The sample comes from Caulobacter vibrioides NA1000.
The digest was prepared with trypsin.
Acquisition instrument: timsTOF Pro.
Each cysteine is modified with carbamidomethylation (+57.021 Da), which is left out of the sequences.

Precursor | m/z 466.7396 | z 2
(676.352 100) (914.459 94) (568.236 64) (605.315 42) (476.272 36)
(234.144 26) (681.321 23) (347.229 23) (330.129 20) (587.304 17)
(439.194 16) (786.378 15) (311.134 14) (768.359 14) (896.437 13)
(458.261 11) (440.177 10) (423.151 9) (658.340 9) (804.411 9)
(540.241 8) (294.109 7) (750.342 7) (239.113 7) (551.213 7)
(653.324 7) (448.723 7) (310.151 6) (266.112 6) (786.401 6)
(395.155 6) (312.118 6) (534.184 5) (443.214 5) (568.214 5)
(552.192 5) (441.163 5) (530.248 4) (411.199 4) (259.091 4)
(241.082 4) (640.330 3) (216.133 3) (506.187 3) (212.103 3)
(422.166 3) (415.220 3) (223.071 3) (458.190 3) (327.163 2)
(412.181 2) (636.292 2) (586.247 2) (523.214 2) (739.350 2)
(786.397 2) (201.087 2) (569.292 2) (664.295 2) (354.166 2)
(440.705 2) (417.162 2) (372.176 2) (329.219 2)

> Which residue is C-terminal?
It is lysine (K).

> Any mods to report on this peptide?
The answer is no.

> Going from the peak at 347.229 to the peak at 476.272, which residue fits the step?
The difference is 129.043, which corresponds to glutamate (E), residue mass 129.043.

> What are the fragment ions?
676.35 -> y_6 | 568.24 -> b_5-H2O | 605.32 -> y_5 | 476.27 -> y_4 | 234.14 -> y_2 | 681.32 -> b_6-H2O | 347.23 -> y_3 | 330.13 -> internal-AEE | 587.30 -> y_5-H2O | 439.19 -> b_4-H2O | 311.13 -> b_3-NH3 | 768.36 -> b_7-H2O | 458.26 -> y_4-H2O | 440.18 -> b_4-NH3 | 658.34 -> y_6-H2O | 804.41 -> y_7 | 239.11 -> b_2-H2O | 310.15 -> b_3-H2O | 312.12 -> internal-AEE-H2O | 443.21 -> internal-AEEI | 259.09 -> internal-EE | 241.08 -> internal-EE-H2O | 216.13 -> y_2-H2O | 458.19 -> internal-QAEE | 586.25 -> b_5 | 786.40 -> y_7-H2O | 201.09 -> internal-AE | 354.17 -> internal-EEI-H2O | 372.18 -> internal-EEI | 329.22 -> y_3-H2O

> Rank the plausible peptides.
QQAEEISK
Estimated probability: 99%

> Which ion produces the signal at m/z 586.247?
The peak at m/z 586.247 is b_5: the first 5 residues (QQAEE), charge 1+.